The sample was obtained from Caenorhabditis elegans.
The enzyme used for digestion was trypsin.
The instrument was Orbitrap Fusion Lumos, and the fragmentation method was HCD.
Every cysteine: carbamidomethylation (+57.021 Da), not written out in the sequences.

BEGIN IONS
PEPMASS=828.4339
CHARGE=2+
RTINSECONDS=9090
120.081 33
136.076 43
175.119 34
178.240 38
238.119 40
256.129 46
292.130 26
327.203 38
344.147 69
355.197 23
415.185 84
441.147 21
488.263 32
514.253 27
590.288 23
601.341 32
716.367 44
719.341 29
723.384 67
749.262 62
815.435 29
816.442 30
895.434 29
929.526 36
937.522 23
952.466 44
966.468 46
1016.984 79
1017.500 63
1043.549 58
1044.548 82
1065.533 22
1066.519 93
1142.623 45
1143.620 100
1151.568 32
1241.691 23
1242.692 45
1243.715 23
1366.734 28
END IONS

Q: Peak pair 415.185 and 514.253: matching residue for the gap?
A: The distance between the peaks is 99.068, which fits the residue mass of valine (V), 99.068.

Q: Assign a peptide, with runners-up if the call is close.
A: DDLAVVDLVDIAQNR (secure, 99%)

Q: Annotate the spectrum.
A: [(175.119, "y1"), (344.147, "b3"), (415.185, "b4"), (488.263, "y4"), (514.253, "b5"), (601.341, "y5"), (716.367, "y6"), (815.435, "y7"), (816.442, "y7 iso1"), (1043.549, "y9"), (1142.623, "y10"), (1241.691, "y11")]

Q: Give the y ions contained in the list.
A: y1, y4, y5, y6, y7, y9, y10 and y11.